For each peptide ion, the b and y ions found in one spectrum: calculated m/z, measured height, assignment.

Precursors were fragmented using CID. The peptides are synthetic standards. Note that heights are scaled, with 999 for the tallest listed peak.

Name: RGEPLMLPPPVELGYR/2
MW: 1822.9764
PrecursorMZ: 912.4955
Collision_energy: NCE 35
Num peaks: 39
338.182 10 y2
343.172 242 b3
395.204 27 y3
440.225 14 b4
447.747 10 b8(2+)
496.273 14 b9(2+)
508.288 520 y4
514.282 64 y9(2+)
544.800 11 b10(2+)
553.309 50 b5
594.334 15 b11(2+)
636.344 6 y11(2+)
637.330 33 y5
658.855 52 b12(2+)
684.350 172 b6
715.397 25 b13(2+)
736.399 22 y6
741.413 10 y13(2+)
743.908 23 b14(2+)
797.434 692 b7
825.440 37 b15(2+)
833.452 65 y7
834.445 42 y15(2+)
894.487 474 b8
930.504 80 y8
991.539 27 b9
1027.557 999 y9
1088.592 17 b10
1140.641 203 y10
1187.661 132 b11
1271.682 96 y11
1316.703 610 b12
1384.766 24 y12
1429.787 74 b13
1481.818 729 y13
1486.809 67 b14
1610.861 29 y14
1649.872 150 b15
1667.883 120 y15

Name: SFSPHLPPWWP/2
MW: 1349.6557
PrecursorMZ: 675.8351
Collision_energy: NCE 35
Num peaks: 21
235.108 16 b2
302.150 66 y2
322.140 11 b3
432.224 1 b8(2+)
488.229 2 y3
515.269 4 y8(2+)
525.264 10 b9(2+)
556.251 9 b5
558.785 93 y9(2+)
585.282 20 y4
618.303 999 b10(2+)
669.336 65 b6
682.335 78 y5
766.388 19 b7
795.419 10 y6
863.441 5 b8
932.478 3 y7
1029.531 32 y8
1049.520 218 b9
1116.562 53 y9
1235.600 365 b10

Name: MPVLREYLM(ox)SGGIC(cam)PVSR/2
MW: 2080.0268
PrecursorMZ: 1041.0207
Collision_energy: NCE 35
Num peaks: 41
328.169 87 b3
361.219 54 y3
441.253 107 b4
458.272 338 y4
540.252 151 y10(2+)
575.293 43 b9(2+)
597.354 440 b5
618.303 280 y5
647.320 54 b11(2+)
678.326 113 y12(2+)
726.397 312 b6
731.387 145 y6
732.373 71 b13(2+)
788.408 598 y7
812.388 234 b14(2+)
820.898 353 y14(2+)
845.430 864 y8
860.915 139 b15(2+)
877.440 460 y15(2+)
889.460 869 b7
910.449 350 b16(2+)
926.974 999 y16(2+)
932.462 855 y9
953.965 317 b17(2+)
975.500 429 y17(2+)
1002.544 795 b8
1079.497 150 y10
1149.579 293 b9
1192.581 236 y11
1236.612 118 b10
1293.633 130 b11
1350.654 372 b12
1355.645 377 y12
1463.739 472 b13
1484.687 374 y13
1623.769 387 b14
1640.788 76 y14
1753.872 21 y15
1819.890 68 b16
1852.941 26 y16
1906.922 264 b17

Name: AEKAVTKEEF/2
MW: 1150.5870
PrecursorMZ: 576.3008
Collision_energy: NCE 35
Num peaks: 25
166.086 35 y1
201.087 64 b2
250.147 6 b5(2+)
295.129 26 y2
327.161 2 y5(2+)
329.182 108 b3
376.695 2 y6(2+)
400.219 406 b4
412.213 8 y7(2+)
424.171 26 y3
429.240 33 b8(2+)
476.261 999 y8(2+)
493.761 477 b9(2+)
499.287 381 b5
540.782 107 y9(2+)
552.266 182 y4
600.335 129 b6
653.314 632 y5
728.430 113 b7
752.383 570 y6
823.420 779 y7
857.473 154 b8
951.515 140 y8
986.515 89 b9
1080.557 2 y9